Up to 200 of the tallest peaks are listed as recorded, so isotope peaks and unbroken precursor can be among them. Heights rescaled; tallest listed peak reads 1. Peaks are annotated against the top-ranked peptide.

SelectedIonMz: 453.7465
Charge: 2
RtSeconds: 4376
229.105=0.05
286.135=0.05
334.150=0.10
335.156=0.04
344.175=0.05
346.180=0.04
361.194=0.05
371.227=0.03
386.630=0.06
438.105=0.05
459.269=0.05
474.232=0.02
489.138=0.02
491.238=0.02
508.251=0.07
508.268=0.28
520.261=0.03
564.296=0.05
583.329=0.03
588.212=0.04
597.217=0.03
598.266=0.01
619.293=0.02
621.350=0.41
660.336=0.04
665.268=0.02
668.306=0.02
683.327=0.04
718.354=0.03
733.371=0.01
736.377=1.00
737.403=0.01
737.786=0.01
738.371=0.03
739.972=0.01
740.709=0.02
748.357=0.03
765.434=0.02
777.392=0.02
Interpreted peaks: 286.135 -> b3, 344.175 -> y2-17, 361.194 -> y2, 491.238 -> y3-17, 508.268 -> y3, 621.350 -> y4, 718.354 -> y5-18, 736.377 -> y5
Match: GLDIFWR [secure]
Modifications: none
Formula: C44H63N11O10
Monoisotopic mass: 905.4759 Da
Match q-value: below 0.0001
From protein: Outer membrane cobalamin receptor protein (SAMN05444388_102490, A0A1M5JE59)
Measured neutral mass: 905.478 Da

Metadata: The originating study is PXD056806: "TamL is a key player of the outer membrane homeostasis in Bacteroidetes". Sampled organism(s): Flavobacterium johnsoniae. Experimental condition: medium: CYE medium. The digest was prepared with trypsin. Spectrometer: timsTOF Pro.